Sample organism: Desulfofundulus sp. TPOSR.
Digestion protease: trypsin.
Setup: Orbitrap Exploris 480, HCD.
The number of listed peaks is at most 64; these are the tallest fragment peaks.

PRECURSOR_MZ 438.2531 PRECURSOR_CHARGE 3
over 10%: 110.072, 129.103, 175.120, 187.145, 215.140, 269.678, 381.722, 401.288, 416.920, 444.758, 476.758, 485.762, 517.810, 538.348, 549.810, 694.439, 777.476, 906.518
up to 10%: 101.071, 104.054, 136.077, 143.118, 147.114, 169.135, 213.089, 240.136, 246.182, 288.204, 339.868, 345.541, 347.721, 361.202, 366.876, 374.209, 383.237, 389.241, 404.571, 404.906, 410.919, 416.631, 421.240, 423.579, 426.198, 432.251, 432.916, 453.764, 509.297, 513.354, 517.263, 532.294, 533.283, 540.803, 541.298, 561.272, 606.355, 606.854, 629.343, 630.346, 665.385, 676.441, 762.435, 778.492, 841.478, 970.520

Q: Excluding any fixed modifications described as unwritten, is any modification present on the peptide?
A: Yes, it has oxidation on M5.

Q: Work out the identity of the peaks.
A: {"175.120": "y1", "288.204": "y2", "401.288": "y3", "538.348": "y4", "269.678": "y4^2", "694.439": "y6", "347.721": "y6^2", "841.478": "y7", "421.240": "y7^2", "970.520": "y8", "485.762": "y8^2", "549.810": "y9^2", "366.876": "y9^3", "606.355": "y10^2", "404.571": "y10^3", "215.140": "b2", "777.476": "y7-CH4SO", "389.241": "y7-CH4SO^2", "906.518": "y8-CH4SO", "453.764": "y8-CH4SO^2", "476.758": "y8-H2O^2", "517.810": "y9-CH4SO^2", "540.803": "y9-H2O^2", "541.298": "y9-NH3^2", "187.145": "a2", "416.920": "p-CH4SO^3", "432.251": "p-H2O^3", "104.054": "M immonium", "110.072": "H immonium", "404.906": "y10^3 isotope", "606.854": "y10^2 isotope"}

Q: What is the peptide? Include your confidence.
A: TLKEM(ox)GVHILR
Confidence in the match: high, 99%